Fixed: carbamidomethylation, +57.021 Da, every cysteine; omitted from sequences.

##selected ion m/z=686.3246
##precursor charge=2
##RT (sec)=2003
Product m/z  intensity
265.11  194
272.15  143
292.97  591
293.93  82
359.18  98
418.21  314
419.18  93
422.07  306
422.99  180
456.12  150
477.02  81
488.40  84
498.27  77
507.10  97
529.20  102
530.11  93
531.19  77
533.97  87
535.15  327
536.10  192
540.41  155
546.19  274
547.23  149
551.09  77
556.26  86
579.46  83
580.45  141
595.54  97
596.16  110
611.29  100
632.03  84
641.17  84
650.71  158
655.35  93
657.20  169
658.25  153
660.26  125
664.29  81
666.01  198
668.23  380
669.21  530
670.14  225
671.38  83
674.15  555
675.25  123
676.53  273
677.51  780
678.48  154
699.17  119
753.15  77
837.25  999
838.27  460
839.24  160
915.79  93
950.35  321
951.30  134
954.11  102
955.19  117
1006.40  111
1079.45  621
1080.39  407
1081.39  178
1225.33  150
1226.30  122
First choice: YEELYEQNGVK
Posterior probability: 0.95
Precursor mass error: -0.6 ppm; Explained intensity: 49%; Bonds covered: 6 of 10; Order not fixed by the main ion series: Y1-E2, E6-Q7, N8-V10
Peak identities: 674.15 -> y6, 837.25 -> y7, 950.35 -> y8, 1079.45 -> y9, 540.41 -> y9^2, 292.97 -> b2, 422.07 -> b3, 535.15 -> b4, 955.19 -> b7, 1225.33 -> b10, 657.20 -> y6-NH3, 507.10 -> a4, 677.51 -> precursor-H2O^2, 675.25 -> y6 13C, 838.27 -> y7 13C, 951.30 -> y8 13C, 1080.39 -> y9 13C, 1226.30 -> b10 13C

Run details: Cleavage enzyme: trypsin. Tandem mass spectra were obtained by CID. Fragment tolerance: 0.5 m/z.